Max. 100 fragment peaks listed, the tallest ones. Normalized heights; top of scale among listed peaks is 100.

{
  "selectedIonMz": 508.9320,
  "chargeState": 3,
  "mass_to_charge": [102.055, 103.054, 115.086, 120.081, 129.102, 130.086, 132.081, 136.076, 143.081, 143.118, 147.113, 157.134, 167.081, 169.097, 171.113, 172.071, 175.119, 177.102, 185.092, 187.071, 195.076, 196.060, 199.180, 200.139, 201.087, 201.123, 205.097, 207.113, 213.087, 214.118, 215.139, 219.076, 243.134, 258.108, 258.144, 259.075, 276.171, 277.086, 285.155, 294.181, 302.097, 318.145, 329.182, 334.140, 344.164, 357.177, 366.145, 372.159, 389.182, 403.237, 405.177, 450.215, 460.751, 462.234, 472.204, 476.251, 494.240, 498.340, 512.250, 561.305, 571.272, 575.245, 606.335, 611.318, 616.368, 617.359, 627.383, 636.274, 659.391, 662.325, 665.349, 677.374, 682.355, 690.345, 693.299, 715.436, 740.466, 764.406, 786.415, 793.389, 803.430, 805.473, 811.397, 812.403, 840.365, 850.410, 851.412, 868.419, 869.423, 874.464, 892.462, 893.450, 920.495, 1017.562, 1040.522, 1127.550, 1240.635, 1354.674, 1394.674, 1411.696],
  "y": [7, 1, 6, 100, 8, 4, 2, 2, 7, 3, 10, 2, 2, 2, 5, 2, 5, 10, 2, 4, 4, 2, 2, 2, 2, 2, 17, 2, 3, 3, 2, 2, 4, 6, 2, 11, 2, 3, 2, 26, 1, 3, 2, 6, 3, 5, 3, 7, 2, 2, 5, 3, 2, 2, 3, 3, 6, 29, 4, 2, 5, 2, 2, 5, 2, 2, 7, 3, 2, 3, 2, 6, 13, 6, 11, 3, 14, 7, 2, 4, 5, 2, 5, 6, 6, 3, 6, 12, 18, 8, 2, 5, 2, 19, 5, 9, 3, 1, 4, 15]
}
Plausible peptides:
1. IGNLSFQ(+0.98)SYRPNK [fairly high]
Chemical formula: C68H105N19O21 | Calculated monoisotopic mass: 1523.7732 Da | Share of listed intensity explained: 32% | Backbone bonds with an ion: 9 of 12 | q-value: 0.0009 | From protein: Cytochrome f (petA, Q3C1I8) | Measured neutral mass: 1523.774 Da | Residues whose order the peaks leave open: Y9-N12
Identified fragments: imm(F) = 120.081; y1-H2O = 129.102; y1-NH3 = 130.086; imm(Y) = 136.076; a2 = 143.118; y1 = 147.113; b2 = 171.113; b3 = 285.155; int. NLSF = 462.234; y8-NH3++ = 512.250; y5 = 677.374; y6 = 764.406; y7 = 893.450; y8 = 1040.522; y9 = 1127.550; y10 = 1240.635; y11 = 1354.674; y12-NH3 = 1394.674; y12 = 1411.696

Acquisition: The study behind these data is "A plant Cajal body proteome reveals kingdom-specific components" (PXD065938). Derived from Nicotiana benthamiana. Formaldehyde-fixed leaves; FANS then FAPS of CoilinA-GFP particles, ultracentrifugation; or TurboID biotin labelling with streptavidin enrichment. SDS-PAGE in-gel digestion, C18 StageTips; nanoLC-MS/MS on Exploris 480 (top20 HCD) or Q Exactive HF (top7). Recorded for this sample: material: leaf nuclear fractions and isolated Cajal bodies; extract: fluorescence-activated sorted nuclei and particles, crosslink reversed; method: label-free, Orbitrap Exploris 480, top20 HCD; pooled peak list. The proteins had been digested by trypsin. The peak lists were processed by MaxQuant, which moves fragments of known charge to their 1+ m/z.